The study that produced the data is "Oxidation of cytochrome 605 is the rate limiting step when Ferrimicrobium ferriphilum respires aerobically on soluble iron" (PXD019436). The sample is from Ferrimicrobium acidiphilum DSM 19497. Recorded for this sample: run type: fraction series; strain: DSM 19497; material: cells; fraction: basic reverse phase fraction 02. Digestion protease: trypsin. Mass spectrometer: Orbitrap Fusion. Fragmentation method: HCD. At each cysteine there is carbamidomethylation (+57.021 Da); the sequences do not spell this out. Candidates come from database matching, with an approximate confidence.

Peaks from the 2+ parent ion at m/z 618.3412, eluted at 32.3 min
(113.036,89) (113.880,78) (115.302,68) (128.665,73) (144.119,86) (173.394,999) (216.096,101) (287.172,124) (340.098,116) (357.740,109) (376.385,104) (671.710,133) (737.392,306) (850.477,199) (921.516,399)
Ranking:
1. TGGVAIATYAGVR - 90%
Mods: none; Formula: C54H90N16O17; Share of listed intensity explained: 34%; Backbone bonds with an ion: 4 of 12; Order not fixed by the main ion series: T1-G3, A7-R13
Annotated peaks: 921.52 -> y9; 737.39 -> y7; 850.48 -> y8; 216.10 -> b3